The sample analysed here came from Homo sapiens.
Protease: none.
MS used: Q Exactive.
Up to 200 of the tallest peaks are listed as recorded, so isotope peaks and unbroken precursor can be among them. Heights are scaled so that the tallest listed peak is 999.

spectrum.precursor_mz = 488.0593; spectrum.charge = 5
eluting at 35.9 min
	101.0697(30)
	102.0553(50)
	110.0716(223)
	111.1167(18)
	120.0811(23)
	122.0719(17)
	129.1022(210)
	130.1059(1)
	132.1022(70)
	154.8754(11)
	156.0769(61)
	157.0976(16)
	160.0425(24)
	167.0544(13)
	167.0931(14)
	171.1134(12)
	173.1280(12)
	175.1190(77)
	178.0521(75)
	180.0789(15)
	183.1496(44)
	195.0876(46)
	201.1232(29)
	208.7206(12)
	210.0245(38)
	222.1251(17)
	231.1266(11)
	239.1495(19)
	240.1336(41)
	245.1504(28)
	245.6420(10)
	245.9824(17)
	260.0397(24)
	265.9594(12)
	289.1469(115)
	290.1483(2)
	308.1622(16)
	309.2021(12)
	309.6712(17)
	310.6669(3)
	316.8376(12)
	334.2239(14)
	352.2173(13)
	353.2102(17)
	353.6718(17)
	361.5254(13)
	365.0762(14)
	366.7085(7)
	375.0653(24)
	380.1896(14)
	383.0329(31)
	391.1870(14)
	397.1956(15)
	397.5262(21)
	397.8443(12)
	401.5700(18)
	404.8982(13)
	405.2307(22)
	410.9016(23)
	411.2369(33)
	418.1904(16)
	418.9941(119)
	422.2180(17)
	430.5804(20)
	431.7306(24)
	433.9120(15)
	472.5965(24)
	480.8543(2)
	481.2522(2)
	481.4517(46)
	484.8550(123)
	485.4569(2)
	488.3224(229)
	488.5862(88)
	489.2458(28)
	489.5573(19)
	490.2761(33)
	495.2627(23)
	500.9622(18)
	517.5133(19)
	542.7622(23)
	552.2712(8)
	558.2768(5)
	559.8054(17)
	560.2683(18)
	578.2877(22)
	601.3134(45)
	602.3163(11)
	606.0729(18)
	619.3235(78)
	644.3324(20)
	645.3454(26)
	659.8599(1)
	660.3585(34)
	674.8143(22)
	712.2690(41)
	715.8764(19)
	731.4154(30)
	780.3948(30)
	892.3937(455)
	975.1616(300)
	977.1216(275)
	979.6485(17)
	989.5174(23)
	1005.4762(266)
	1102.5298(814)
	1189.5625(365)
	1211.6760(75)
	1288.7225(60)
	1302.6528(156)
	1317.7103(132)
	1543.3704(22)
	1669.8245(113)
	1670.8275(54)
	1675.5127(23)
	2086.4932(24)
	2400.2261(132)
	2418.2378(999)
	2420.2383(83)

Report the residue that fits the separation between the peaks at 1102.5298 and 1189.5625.
The gap is 87.0327, which matches serine (S), residue mass 87.0320.

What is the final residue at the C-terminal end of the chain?
Arginine [R].

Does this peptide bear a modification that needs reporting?
No, nothing to report.

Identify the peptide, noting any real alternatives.
QKLHELQEKLSPLGEEMRDR - 0.99

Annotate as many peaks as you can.
101.0697 → a1
102.0553 → imm E
110.0716 → imm H
120.0811 → b2-18^2
171.1134 → int(LG)
173.1280 → int(LS-28)
175.1190 → y1
201.1232 → int(LS)
239.1495 → b2-18
240.1336 → b2-17
245.1504 → b4-18^2
245.6420 → b4-17^2
289.1469 → y4^2
309.6712 → b5-18^2
353.6718 → y5^2
366.7085 → b6-17^2
380.1896 → int(LHE)
397.1956 → y10^3
397.5262 → y10^3 iso1
418.1904 → y6^2
490.2761 → b4-17
542.7622 → y9-18^2
619.3235 → b5-17
715.8764 → y12^2
731.4154 → b6-18
780.3948 → y13^2
892.3937 → y7
1005.4762 → y8
1102.5298 → y9
1189.5625 → y10
1302.6528 → y11
1317.7103 → b11-17
1669.8245 → y14-18
1670.8275 → y14-18 iso1

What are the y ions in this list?
y1, y4, y5, y6, y7, y8, y9, y10, y11, y12 and y13.

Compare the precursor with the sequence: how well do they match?
The calculated m/z comes out at 488.0591, for an error of +0.4 ppm.

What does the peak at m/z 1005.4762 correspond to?
m/z 1005.4762 represents y8, namely the last 8 residues (LGEEMRDR), charge 1+.

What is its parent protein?
Apolipoprotein A-I (APOA1, P02647), residues 156 to 175.